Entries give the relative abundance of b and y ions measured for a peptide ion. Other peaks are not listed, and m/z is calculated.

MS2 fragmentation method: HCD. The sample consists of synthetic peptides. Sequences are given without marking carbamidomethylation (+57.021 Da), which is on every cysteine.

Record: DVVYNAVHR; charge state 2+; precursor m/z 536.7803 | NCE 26
	(759.390,100.0%) [y6+]
	(429.733,91.1%) [y7++]
	(215.103,68.9%) [b2+]
	(596.326,51.1%) [y5+]
	(858.458,51.1%) [y7+]
	(314.171,42.2%) [b3+]
	(380.198,20.0%) [y6++]
	(482.283,17.8%) [y4+]
	(312.178,15.6%) [y2+]
	(411.246,13.3%) [y3+]
	(175.119,11.1%) [y1+]
	(479.267,8.9%) [y8++]
	(662.314,6.7%) [b6+]
	(477.234,4.4%) [b4+]
	(898.442,4.4%) [b8+]

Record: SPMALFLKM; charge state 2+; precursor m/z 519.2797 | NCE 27
	(475.764,100.0%) [y8++]
	(853.467,78.0%) [y7+]
	(722.427,69.0%) [y6+]
	(651.390,51.0%) [y5+]
	(278.153,44.0%) [y2+]
	(185.092,39.0%) [b2+]
	(538.306,34.0%) [y4+]
	(387.170,33.0%) [b4+]
	(647.322,33.0%) [b6+]
	(760.406,33.0%) [b7+]
	(500.254,24.0%) [b5+]
	(150.058,23.0%) [y1+]
	(391.237,18.0%) [y3+]
	(316.133,12.0%) [b3+]
	(427.237,9.0%) [y7++]
	(444.754,8.0%) [b8++]
	(888.501,8.0%) [b8+]
	(950.520,6.0%) [y8+]

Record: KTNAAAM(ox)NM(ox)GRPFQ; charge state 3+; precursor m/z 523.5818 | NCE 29
	(604.320,100.0%) [y5+]
	(557.304,69.0%) [b6+]
	(147.076,61.0%) [y1+]
	(391.198,34.0%) [y3+]
	(589.774,34.0%) [b11++]
	(711.834,34.0%) [b13++]
	(483.213,26.0%) [b9++]
	(486.267,26.0%) [b5+]
	(865.398,25.0%) [y7+]
	(704.340,23.0%) [b7+]
	(409.695,21.0%) [b8++]
	(352.673,20.0%) [b7++]
	(433.203,18.0%) [y7++]
	(751.356,17.0%) [y6+]
	(818.383,17.0%) [b8+]
	(415.230,14.0%) [b4+]
	(506.721,12.0%) [y8++]
	(279.156,11.0%) [b6++]
	(294.145,10.0%) [y2+]
	(376.181,8.0%) [y6++]
	(638.300,8.0%) [b12++]
	(542.239,7.0%) [y9++]
	(547.299,7.0%) [y4+]
	(230.150,4.0%) [b2+]
	(243.637,4.0%) [b5++]
	(577.758,4.0%) [y10++]
	(613.276,2.0%) [y11++]
	(1083.471,1.0%) [y9+]

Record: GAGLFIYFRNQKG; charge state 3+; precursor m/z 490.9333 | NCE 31
	(586.814,100.0%) [y9++]
	(912.469,92.0%) [y7+]
	(513.280,56.0%) [y8++]
	(671.867,54.0%) [y11++]
	(456.738,47.0%) [y7++]
	(129.066,43.0%) [b2+]
	(749.405,36.0%) [y6+]
	(186.087,34.0%) [b3+]
	(1025.557,19.0%) [b9+]
	(204.134,15.0%) [y2+]
	(602.337,14.0%) [y5+]
	(643.356,13.0%) [y10++]
	(1172.621,8.0%) [y9+]
	(299.171,7.0%) [b4+]
	(375.206,5.0%) [y6++]
	(446.236,5.0%) [y4+]
	(1139.600,4.0%) [b10+]
	(707.385,2.0%) [y12++]

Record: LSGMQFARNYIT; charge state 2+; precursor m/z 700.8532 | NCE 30
	(1168.557,100.0%) [b10+]
	(884.462,80.4%) [y7+]
	(1012.521,63.0%) [y8+]
	(503.250,52.2%) [b9++]
	(584.782,52.2%) [b10++]
	(1005.493,47.8%) [b9+]
	(737.394,45.7%) [y6+]
	(201.123,43.5%) [b2+]
	(258.145,43.5%) [b3+]
	(1200.583,39.1%) [y10+]
	(233.150,28.3%) [y2+]
	(1287.615,23.9%) [y11+]
	(120.066,21.7%) [y1+]
	(666.357,21.7%) [y5+]
	(891.451,15.2%) [b8+]
	(389.185,13.0%) [b4+]
	(517.244,10.9%) [b5+]
	(446.229,8.7%) [b8++]
	(1143.562,8.7%) [y9+]
	(1281.641,8.7%) [b11+]
	(510.256,4.3%) [y4+]
	(641.324,4.3%) [b11++]
	(735.349,4.3%) [b7+]

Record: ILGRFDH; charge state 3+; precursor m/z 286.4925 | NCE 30
	(156.077,100.0%) [y1+]
	(372.693,29.0%) [y6++]
	(631.295,28.0%) [y5+]
	(316.151,27.0%) [y5++]
	(271.104,12.0%) [y2+]
	(418.172,11.0%) [y3+]
	(574.273,4.0%) [y4+]
	(287.640,3.0%) [y4++]

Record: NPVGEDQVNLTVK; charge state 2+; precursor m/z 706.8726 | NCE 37
	(311.171,100.0%) [b3+]
	(1102.574,82.1%) [y10+]
	(574.356,69.6%) [y5+]
	(212.103,67.9%) [b2+]
	(347.229,55.4%) [y3+]
	(147.113,51.8%) [y1+]
	(246.181,37.5%) [y2+]
	(460.313,35.7%) [y4+]
	(673.424,33.9%) [y6+]
	(916.510,32.2%) [y8+]
	(801.483,21.4%) [y7+]
	(839.389,16.1%) [b8+]
	(1201.642,16.1%) [y11+]
	(740.321,12.5%) [b7+]
	(1045.552,10.7%) [y9+]
	(612.262,8.9%) [b6+]
	(368.193,7.1%) [b4+]
	(497.235,5.4%) [b5+]
	(649.851,5.4%) [y12++]
	(953.432,3.6%) [b9+]

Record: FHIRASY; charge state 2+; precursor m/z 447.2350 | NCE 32
	(609.336,100.0%) [y5+]
	(373.701,99.0%) [y6++]
	(285.135,43.0%) [b2+]
	(496.251,20.0%) [y4+]
	(746.394,19.0%) [y6+]
	(182.081,17.0%) [y1+]
	(269.113,7.0%) [y2+]
	(277.664,4.0%) [b4++]
	(356.698,4.0%) [b6++]
	(398.219,3.0%) [b3+]
	(712.389,3.0%) [b6+]
	(554.320,2.0%) [b4+]
	(625.357,2.0%) [b5+]
	(313.182,1.0%) [b5++]

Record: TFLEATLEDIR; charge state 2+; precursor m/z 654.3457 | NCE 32
	(817.441,100.0%) [y7+]
	(946.484,98.0%) [y8+]
	(249.123,96.0%) [b2+]
	(1059.568,92.0%) [y9+]
	(746.404,62.0%) [y6+]
	(645.357,33.0%) [y5+]
	(288.203,28.0%) [y2+]
	(532.273,23.0%) [y4+]
	(362.207,18.0%) [b3+]
	(403.230,12.0%) [y3+]
	(175.119,11.0%) [y1+]
	(491.250,7.0%) [b4+]
	(562.287,2.0%) [b5+]
	(1206.636,2.0%) [y10+]

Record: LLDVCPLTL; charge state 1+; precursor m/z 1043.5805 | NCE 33
	(342.202,100.0%) [b3+]
	(443.286,62.0%) [y4+]
	(233.150,35.0%) [y2+]
	(441.271,27.0%) [b4+]
	(603.317,27.0%) [y5+]
	(227.175,22.0%) [b2+]
	(698.354,9.0%) [b6+]
	(601.301,8.0%) [b5+]
	(930.496,8.0%) [y8+]

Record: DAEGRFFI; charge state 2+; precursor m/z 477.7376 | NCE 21
	(768.404,100.0%) [y6+]
	(187.071,84.0%) [b2+]
	(639.361,80.0%) [y5+]
	(823.373,53.0%) [b7+]
	(132.102,42.0%) [y1+]
	(384.706,26.0%) [y6++]
	(316.114,23.0%) [b3+]
	(676.305,20.0%) [b6+]
	(412.190,17.0%) [b7++]
	(279.170,15.0%) [y2+]
	(420.224,12.0%) [y7++]
	(529.237,7.0%) [b5+]
	(338.656,4.0%) [b6++]
	(426.239,3.0%) [y3+]
	(582.340,3.0%) [y4+]
	(373.135,1.0%) [b4+]